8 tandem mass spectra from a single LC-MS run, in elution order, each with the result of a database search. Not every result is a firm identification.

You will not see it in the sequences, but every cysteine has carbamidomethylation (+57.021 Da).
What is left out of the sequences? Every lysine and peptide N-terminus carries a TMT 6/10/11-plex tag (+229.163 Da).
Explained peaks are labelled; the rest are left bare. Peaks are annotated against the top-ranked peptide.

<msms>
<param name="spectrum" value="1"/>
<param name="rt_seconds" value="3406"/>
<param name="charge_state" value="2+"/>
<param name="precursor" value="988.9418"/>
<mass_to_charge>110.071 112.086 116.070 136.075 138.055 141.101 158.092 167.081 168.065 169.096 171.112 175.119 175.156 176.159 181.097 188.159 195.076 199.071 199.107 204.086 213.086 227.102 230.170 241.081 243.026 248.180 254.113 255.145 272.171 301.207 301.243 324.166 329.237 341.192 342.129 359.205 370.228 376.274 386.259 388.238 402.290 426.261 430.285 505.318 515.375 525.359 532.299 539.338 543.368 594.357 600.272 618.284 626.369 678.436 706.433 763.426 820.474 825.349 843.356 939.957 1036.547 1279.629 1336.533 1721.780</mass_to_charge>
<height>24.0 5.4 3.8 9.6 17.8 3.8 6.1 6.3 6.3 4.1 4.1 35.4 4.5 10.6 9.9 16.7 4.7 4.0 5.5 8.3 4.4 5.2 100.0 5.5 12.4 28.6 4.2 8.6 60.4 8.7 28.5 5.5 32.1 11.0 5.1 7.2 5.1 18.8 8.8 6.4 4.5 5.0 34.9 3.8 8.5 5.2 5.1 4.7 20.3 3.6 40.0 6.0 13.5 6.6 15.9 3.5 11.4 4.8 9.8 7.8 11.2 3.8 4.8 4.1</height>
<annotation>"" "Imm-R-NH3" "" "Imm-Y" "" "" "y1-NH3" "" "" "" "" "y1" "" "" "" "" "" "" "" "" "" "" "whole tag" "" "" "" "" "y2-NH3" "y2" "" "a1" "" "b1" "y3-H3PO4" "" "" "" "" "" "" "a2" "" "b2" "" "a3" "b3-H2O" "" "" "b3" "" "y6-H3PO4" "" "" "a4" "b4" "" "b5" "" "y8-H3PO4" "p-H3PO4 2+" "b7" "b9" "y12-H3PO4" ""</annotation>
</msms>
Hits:
* VTLYNTDQDGSDS[+79.9663]PR, 60%
* VTLYNTDQDGS[+79.9663]DSPR, 35%

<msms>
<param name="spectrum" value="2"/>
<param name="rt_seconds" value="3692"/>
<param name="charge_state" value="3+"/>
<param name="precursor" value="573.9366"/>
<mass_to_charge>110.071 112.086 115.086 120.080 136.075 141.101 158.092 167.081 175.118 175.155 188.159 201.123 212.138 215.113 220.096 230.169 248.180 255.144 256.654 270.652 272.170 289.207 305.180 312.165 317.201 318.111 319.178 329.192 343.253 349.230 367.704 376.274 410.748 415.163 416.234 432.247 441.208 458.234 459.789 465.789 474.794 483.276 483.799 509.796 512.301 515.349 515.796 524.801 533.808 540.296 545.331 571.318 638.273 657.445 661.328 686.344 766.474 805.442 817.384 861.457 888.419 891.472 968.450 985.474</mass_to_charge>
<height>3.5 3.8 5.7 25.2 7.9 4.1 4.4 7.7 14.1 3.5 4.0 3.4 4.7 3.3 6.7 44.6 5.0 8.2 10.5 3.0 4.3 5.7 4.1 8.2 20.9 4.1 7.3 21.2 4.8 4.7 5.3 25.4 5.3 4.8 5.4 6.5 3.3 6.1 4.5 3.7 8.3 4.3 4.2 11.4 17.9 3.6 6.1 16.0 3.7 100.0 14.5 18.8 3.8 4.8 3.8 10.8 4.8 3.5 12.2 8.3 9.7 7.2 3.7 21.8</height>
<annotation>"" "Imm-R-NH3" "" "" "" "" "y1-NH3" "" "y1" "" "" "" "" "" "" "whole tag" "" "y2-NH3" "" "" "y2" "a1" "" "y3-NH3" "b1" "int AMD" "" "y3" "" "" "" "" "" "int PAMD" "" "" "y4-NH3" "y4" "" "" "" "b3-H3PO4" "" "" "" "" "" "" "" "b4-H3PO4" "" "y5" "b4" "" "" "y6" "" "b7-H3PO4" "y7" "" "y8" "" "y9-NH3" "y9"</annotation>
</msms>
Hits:
* SPS[+79.9663]GPPAMDLEGPR, 95%
PTMs: phosphorylation on S3 | Intensity explained: 54% | Residues whose order the peaks leave open: P2-G4

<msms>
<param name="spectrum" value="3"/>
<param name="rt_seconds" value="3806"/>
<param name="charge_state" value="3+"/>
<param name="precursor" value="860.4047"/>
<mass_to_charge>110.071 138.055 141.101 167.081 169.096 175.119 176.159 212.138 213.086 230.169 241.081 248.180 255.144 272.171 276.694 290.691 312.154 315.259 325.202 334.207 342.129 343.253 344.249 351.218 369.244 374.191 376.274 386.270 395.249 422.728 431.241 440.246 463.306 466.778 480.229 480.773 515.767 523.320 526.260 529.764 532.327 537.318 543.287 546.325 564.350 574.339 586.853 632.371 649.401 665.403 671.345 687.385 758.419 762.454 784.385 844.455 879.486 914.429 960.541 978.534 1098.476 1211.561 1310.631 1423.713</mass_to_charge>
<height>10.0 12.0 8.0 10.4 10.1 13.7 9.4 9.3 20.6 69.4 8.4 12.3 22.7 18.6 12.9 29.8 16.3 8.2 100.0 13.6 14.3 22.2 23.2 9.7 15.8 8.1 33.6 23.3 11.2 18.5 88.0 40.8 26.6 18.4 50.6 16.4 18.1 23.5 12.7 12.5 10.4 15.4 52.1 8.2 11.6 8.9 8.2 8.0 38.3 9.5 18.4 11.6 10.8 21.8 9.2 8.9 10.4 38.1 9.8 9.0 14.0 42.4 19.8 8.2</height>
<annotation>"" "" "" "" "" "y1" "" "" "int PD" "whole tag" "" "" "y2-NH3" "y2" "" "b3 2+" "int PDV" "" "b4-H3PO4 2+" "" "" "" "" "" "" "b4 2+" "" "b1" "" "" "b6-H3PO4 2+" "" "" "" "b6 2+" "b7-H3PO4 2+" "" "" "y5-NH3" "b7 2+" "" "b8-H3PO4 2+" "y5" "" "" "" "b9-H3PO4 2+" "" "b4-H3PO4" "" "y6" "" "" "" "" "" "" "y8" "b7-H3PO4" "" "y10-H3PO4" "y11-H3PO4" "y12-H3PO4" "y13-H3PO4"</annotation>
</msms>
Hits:
* RPPS[+79.9663]PDVIVLS[+79.9663]DNEQPSSPR, 99%
PTMs: phosphorylation on S4 and phosphorylation on S11 | Intensity explained: 59% | Residues whose order the peaks leave open: P5-D6, I8-D12, N13-E14, P16-S18

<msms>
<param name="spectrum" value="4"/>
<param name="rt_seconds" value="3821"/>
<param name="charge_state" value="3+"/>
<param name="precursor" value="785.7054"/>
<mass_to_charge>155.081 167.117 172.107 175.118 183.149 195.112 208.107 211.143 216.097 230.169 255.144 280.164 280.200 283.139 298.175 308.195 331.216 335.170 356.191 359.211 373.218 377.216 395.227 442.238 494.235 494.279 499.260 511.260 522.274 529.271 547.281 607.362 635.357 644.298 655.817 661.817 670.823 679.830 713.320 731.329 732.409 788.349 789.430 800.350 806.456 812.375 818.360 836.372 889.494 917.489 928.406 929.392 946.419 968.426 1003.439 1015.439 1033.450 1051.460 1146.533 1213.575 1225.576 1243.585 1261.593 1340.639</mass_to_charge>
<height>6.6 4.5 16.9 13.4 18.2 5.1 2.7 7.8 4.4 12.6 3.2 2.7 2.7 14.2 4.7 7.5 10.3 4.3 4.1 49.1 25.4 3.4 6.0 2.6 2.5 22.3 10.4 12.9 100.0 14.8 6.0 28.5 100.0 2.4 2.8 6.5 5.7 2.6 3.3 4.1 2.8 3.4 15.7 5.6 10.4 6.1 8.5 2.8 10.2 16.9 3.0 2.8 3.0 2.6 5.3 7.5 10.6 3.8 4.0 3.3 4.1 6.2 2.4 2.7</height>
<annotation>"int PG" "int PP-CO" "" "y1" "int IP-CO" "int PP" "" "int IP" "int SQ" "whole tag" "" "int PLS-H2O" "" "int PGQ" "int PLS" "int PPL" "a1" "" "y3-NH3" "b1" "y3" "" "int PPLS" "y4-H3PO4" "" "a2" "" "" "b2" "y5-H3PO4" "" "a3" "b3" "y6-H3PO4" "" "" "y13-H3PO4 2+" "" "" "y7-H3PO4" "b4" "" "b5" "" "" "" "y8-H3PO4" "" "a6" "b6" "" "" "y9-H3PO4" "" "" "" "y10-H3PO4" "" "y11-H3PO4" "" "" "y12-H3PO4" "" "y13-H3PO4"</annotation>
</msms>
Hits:
* EYIPGQPPLSQSSDSS[+79.9663]PTR, 85%
* EYIPGQPPLSQSS[+79.9663]DSSPTR, 5%
* EYIPGQPPLSQSSDS[+79.9663]SPTR, 5%
PTMs: phosphorylation on S16 | Intensity explained: 80% | Residues whose order the peaks leave open: P7-S16, P17-T18

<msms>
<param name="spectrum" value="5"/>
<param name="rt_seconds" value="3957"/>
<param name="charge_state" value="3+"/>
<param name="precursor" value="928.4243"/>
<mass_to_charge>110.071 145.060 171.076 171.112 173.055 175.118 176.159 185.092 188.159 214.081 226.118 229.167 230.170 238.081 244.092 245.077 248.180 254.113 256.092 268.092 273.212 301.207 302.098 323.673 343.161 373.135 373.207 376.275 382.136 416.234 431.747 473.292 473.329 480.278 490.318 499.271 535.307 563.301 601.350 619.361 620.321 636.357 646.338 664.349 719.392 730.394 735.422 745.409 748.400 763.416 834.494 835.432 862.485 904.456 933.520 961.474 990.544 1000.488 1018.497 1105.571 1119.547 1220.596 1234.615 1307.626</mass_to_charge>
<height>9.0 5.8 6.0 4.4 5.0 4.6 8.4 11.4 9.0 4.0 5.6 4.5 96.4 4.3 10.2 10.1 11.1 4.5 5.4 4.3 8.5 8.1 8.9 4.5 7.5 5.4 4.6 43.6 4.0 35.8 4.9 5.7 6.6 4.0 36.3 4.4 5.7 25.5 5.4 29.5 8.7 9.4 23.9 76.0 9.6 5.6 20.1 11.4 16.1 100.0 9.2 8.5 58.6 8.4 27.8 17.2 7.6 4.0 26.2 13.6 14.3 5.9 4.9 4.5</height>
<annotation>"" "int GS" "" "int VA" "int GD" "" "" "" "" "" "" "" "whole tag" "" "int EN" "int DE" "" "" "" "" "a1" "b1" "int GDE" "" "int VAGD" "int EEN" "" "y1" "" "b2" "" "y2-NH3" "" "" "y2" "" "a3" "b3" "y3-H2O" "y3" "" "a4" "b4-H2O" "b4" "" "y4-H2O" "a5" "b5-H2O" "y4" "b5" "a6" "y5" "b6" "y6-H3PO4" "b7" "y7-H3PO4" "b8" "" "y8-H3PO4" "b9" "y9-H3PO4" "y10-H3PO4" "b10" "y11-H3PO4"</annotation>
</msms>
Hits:
* ADFTVVAGDEGSSTTGGS[+79.9663]SEENK, 90%
* ADFTVVAGDEGSSTTGGSS[+79.9663]EENK, 10%
PTMs: phosphorylation on S18 | Intensity explained: 85% | Residues whose order the peaks leave open: G11-S18

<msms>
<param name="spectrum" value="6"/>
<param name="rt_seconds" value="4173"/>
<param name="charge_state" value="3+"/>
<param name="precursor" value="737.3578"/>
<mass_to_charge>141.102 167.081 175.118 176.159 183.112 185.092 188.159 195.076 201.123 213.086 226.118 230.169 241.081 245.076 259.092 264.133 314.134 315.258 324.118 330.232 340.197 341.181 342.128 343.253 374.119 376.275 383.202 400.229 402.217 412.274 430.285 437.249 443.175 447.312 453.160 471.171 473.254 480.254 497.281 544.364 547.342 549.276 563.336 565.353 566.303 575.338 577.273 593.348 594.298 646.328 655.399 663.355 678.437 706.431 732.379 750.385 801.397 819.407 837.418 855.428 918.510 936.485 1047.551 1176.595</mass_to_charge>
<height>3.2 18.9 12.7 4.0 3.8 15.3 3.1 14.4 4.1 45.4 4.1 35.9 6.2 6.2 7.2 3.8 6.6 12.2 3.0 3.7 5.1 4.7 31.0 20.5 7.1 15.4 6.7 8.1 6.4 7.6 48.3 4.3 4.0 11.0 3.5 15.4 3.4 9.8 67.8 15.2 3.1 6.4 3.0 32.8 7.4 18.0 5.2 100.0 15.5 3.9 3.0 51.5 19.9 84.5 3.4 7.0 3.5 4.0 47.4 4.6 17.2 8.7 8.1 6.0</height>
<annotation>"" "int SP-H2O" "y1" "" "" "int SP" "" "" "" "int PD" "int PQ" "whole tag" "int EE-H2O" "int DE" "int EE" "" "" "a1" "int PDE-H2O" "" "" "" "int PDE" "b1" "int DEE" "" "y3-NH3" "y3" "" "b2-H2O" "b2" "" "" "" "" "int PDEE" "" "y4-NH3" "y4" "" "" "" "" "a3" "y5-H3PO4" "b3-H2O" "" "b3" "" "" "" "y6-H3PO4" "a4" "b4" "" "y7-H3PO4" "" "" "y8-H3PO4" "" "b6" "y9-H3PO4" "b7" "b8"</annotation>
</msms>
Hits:
* ISYIPDEEVSSPS[+79.9663]PPQR, 98%
PTMs: phosphorylation on S13 | Intensity explained: 82% | Residues whose order the peaks leave open: P5-D6, V9-S13, P15-Q16

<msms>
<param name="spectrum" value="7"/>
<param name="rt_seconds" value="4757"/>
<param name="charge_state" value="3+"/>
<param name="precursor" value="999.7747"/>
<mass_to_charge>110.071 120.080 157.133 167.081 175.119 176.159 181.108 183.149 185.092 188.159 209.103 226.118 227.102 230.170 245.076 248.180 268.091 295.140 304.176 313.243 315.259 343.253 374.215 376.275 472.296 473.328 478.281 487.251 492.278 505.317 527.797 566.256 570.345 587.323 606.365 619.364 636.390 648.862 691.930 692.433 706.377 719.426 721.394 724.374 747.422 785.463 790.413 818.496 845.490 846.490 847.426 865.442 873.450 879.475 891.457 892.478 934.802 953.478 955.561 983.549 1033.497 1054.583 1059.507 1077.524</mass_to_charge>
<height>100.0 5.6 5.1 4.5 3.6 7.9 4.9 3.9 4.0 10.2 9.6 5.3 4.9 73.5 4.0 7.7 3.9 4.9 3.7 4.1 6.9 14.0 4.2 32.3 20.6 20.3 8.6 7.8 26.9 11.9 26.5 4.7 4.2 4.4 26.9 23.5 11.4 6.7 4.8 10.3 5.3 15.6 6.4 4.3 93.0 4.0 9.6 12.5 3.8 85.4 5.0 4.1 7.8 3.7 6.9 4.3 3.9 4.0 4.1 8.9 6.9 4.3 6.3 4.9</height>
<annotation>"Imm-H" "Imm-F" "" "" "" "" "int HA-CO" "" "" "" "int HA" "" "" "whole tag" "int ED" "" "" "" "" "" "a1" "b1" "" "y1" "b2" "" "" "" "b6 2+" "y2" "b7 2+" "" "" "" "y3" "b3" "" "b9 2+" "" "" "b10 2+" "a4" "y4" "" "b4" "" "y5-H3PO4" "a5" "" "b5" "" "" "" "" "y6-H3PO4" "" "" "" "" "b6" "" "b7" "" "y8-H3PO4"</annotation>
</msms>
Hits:
* IEFQVHALEDES[+79.9663]DGETS[+79.9663]DTEK, 90%
* IEFQVHALEDES[+79.9663]DGET[+79.9663]SDTEK, 10%
PTMs: phosphorylation on S12 and phosphorylation on S17 | Intensity explained: 75% | Residues whose order the peaks leave open: L8-E9, E11-S17

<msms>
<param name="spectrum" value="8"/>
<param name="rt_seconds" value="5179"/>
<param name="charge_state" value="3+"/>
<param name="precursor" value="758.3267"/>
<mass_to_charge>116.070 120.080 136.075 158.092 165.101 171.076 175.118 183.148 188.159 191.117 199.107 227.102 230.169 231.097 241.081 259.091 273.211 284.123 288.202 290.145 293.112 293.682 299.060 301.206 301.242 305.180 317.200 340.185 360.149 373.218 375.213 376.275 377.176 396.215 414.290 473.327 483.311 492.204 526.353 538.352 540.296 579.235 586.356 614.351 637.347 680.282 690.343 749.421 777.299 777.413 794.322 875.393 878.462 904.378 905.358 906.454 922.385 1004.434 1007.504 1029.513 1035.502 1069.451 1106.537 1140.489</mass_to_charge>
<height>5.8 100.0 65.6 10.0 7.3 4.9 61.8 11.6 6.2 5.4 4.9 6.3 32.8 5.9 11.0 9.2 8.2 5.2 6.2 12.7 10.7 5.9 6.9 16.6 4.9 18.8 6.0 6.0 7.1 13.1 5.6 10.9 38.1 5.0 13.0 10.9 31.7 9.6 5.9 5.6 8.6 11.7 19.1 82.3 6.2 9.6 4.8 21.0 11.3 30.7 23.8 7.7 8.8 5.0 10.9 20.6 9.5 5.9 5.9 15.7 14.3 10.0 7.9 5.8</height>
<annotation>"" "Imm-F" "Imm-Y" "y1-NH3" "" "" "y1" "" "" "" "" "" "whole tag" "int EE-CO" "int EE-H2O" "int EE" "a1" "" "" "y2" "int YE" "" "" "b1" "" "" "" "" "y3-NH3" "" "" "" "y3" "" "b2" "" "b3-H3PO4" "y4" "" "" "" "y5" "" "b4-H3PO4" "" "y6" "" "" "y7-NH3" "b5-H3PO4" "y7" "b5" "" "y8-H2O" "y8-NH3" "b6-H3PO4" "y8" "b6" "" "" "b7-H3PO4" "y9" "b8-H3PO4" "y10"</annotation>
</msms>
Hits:
* ALS[+79.9663]MYEEAFQNTSDSDR, 99%
PTMs: phosphorylation on S3 | Intensity explained: 73% | Residues whose order the peaks leave open: S3-Y5

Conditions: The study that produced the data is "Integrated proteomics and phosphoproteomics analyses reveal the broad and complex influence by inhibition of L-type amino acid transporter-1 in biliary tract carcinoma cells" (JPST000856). Sampled organism(s): Homo sapiens. Sample details: strain: KKU-213; material: biliary tract cancer cells; extract: IMAC phosphopeptide enrichment. Proteolysis was carried out with trypsin. Acquisition was done on Q Exactive.